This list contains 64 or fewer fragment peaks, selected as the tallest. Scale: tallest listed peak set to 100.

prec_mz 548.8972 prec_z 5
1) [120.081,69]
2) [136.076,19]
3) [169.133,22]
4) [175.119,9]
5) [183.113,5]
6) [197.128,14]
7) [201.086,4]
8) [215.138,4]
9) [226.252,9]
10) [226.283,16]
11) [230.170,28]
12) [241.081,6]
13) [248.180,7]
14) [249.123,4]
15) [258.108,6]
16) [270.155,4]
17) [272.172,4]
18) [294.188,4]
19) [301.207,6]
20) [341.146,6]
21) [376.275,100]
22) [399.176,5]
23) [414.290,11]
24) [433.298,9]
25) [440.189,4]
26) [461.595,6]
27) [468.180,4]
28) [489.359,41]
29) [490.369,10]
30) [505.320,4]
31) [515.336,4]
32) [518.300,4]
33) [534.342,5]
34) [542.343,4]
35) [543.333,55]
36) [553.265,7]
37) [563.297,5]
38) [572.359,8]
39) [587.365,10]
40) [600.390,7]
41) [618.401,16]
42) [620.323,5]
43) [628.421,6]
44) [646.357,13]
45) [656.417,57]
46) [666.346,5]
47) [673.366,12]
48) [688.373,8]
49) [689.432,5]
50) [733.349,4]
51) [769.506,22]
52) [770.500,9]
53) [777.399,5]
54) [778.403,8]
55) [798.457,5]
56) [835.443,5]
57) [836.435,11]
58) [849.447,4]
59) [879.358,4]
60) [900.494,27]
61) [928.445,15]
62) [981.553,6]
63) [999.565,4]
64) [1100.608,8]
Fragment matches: y1 +K[TMT6plex] = 376.275, y2 +I = 489.359, y3 +E = 618.401, y4 +A = 689.432, y8 = 1100.608, b1 +[TMT6plex]-A = 301.207, b2 +I = 414.290, b3 +E = 543.333, b4 +L = 656.417, b5 +L = 769.506, y3-H2O = 600.390, a3 = 515.336, a4 = 628.421, AE internal = 201.086, QE internal = 258.108, PEN internal = 341.146, SDQH internal = 468.180, imm(F) = 120.081, tag ion = 230.170
Putative peptide: [TMT6plex]-AIELLQEFSDQHPENAAEIK[TMT6plex]
Chance of being right: 99%
Error: +0.4 ppm; Bonds covered: 10 of 19; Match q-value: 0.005; From protein: Signal recognition particle subunit SRP72 (SRP72, O76094); Organism: Homo sapiens; Order not fixed by the main ion series: Q6-H12, P13-A16

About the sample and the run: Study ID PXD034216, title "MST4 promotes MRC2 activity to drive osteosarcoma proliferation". Species: Homo sapiens. Sample conditions: strain: SaOS-2; material: osteosarcoma cells; tmt mix: MST4 overexpression and empty vector control, three replicates each. Digestion enzyme: trypsin. Mass spectrometer Orbitrap Fusion, fragmentation HCD.